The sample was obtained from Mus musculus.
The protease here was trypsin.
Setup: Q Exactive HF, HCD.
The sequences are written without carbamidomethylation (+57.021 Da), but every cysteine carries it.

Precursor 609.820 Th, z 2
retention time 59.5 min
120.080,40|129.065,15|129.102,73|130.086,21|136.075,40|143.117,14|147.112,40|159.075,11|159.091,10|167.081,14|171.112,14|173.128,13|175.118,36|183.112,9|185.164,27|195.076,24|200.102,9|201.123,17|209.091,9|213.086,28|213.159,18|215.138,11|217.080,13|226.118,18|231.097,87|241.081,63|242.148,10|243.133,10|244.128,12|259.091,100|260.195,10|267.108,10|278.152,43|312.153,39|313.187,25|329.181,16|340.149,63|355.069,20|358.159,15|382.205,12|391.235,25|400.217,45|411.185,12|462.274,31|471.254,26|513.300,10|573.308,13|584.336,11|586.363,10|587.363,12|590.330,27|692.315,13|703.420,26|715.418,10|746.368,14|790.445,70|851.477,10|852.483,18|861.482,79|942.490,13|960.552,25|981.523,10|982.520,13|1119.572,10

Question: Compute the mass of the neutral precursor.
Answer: Computed: 1217.625 Da. Method: (m/z − 1.00728) × 2.

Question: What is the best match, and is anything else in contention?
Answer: EEVASLQAIMK
Reliability: confident

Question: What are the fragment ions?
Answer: b2 at 259.09, a2 at 231.10, y8 at 861.48, y1-18 at 129.10, y7 at 790.45, b2-18 at 241.08, b3-18 at 340.15, ASLQ internal at 400.22, y2 at 278.15, y1 at 147.11, y4 at 462.27, y5 at 590.33, y6 at 703.42, y3 at 391.24, y9 at 960.55, LQA internal at 313.19, y1-17 at 130.09, SL internal at 201.12, SLQ internal at 329.18, b3 at 358.16, VA-28 internal at 143.12, VA internal at 171.11, y5-17 at 573.31, SL-28 internal at 173.13, b4-18 at 411.19, AS internal at 159.08, LQ internal at 242.15, QA internal at 200.10, SL-18 internal at 183.11

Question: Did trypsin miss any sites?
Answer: None were missed.